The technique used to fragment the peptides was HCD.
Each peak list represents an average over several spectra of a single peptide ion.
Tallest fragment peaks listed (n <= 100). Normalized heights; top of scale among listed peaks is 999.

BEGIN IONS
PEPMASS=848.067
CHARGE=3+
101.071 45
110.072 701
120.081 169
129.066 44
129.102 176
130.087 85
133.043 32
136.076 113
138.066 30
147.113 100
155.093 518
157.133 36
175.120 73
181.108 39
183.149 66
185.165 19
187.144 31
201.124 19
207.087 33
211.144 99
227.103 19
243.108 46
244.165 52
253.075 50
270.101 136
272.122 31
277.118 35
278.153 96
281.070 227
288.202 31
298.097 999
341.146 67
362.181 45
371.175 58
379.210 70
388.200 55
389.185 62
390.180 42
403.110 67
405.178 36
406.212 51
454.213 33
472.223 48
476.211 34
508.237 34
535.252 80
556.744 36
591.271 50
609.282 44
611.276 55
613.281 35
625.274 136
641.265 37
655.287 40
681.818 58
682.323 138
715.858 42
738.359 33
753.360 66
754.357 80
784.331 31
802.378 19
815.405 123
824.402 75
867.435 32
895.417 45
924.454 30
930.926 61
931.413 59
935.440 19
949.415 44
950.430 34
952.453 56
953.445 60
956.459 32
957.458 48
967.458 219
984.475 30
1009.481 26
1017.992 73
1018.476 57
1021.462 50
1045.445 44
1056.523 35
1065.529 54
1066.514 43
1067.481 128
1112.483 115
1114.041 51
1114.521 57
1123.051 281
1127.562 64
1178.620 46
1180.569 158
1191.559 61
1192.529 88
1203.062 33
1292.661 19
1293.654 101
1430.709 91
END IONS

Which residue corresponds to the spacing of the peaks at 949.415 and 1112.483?
They sit 163.068 apart, and that matches tyrosine (Y) (residue mass 163.063).

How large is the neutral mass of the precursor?
2541.179 Da, the result of (m/z minus 1.00728) times 3.

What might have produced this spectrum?
HC(+57.02)PLTPENYHLLNEAAFEQMK
Confidence in the match: high

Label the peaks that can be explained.
101.07 → imm(Q)
110.07 → imm(H)
120.08 → imm(F)
129.10 → y1-H2O
130.09 → y1-NH3
133.04 → imm(C(cam))
136.08 → imm(Y)
147.11 → y1
183.15 → internal PL-CO
211.14 → internal PL
227.10 → internal PE
270.10 → a2
272.12 → internal EAA
277.12 → internal FE
278.15 → y2
298.10 → b2
341.15 → internal PEN
371.18 → internal C(+57.02)PL
388.20 → y3-H2O
389.19 → y3-NH3
405.18 → internal FEQ
406.21 → y3
472.22 → internal C(+57.02)PLT
476.21 → internal AFEQ
508.24 → b4
535.25 → y4
556.74 → b9²⁺
591.27 → b5-H2O
609.28 → b5
625.27 → b10²⁺
641.27 → internal PENYH
681.82 → b11²⁺
682.32 → y5
715.86 → y12²⁺
738.36 → b12²⁺
753.36 → y6
754.36 → internal PENYHL
802.38 → y20³⁺
824.40 → y7
895.42 → b15²⁺
931.41 → b8-H2O
949.42 → b8
950.43 → b8 M+1
953.45 → y8
967.46 → y16²⁺
1017.99 → y17²⁺
1018.48 → y17²⁺ M+1
1065.53 → y18-H2O²⁺
1067.48 → y9
1112.48 → b9
1114.04 → y19-H2O²⁺
1123.05 → y19²⁺
1180.57 → y10
1203.06 → y20²⁺
1293.65 → y11
1430.71 → y12